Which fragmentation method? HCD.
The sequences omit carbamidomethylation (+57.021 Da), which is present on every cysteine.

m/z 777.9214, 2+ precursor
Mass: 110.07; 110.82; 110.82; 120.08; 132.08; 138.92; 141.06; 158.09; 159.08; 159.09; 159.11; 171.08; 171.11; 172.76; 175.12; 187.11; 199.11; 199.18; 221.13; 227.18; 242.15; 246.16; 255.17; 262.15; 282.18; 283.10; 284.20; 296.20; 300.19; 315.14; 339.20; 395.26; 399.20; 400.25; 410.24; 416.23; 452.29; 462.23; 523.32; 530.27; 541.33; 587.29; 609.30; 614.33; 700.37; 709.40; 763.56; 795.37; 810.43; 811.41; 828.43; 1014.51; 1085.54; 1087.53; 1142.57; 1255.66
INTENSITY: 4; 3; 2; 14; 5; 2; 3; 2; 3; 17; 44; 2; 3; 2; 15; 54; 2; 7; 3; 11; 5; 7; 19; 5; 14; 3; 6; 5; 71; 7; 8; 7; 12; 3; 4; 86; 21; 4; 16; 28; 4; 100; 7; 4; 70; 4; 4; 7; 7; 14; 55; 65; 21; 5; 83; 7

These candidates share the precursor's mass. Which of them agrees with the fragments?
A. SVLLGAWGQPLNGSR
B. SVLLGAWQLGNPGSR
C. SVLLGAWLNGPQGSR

SVLLGAWQLGNPGSR, option B. Number of matched b and y ions: 10 for A, 14 for B and 10 for C.

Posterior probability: 0.99
Fragment matches: 587.29 = y6, 416.23 = y4, 1142.57 = y11, 300.19 = b3, 700.37 = y7, 1014.51 = y9, 828.43 = y8, 187.11 = b2, 159.11 = a2, 530.27 = y5, 1085.54 = y10, 452.29 = b5-H2O, 159.09 = imm(W), 523.32 = b6-H2O, 175.12 = y1, 282.18 = b3-H2O, 811.41 = y8-NH3, 399.20 = y4-NH3, 227.18 = int LL, 1255.66 = y12, 315.14 = int WQ, 199.18 = int LL-CO, 395.26 = b4-H2O, 284.20 = int LLG, 242.15 = int QL, 262.15 = y2, 709.40 = b7-H2O, 541.33 = b6, 171.11 = int LG, 158.09 = y1-NH3